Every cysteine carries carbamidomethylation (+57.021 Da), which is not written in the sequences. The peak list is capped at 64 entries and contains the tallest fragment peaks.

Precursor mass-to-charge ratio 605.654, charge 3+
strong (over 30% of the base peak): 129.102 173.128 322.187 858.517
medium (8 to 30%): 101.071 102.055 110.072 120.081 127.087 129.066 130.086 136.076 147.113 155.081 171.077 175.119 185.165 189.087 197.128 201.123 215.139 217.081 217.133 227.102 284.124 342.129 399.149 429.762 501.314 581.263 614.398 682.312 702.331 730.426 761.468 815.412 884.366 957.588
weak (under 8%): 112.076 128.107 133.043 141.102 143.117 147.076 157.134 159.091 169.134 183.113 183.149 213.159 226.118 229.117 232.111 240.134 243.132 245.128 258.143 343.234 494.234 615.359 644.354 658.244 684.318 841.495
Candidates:
#1 TVGPEDCVVPFLTRPK (confident)
Theoretical neutral mass: 1813.9397 Da
Bond coverage: 8 of 15
Organism: Homo sapiens
Precursor neutral mass: 1813.940 Da
Residues whose order the peaks leave open: T1-V2, P4-V8, T13-P15
Matched peaks: [(102.055, "E immonium"), (120.081, "F immonium"), (127.087, "int. GP-CO"), (129.102, "y1-H2O"), (130.086, "y1-NH3"), (133.043, "C(cam) immonium"), (147.113, "y1"), (155.081, "int. GP"), (169.134, "int. VP-CO"), (173.128, "a2"), (183.113, "b2-H2O"), (197.128, "int. VP"), (201.123, "b2"), (215.139, "int. LT"), (217.133, "int. PF-CO"), (227.102, "int. PE"), (240.134, "b3-H2O"), (245.128, "int. PF"), (258.143, "b3"), (284.124, "int. GPE"), (342.129, "int. PED"), (399.149, "int. GPED"), (429.762, "y7++"), (501.314, "y4"), (614.398, "y5"), (615.359, "int. PFLTR"), (761.468, "y6"), (841.495, "y7-NH3"), (858.517, "y7"), (957.588, "y8")]

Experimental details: organism=Homo sapiens. Peptides were fragmented with HCD.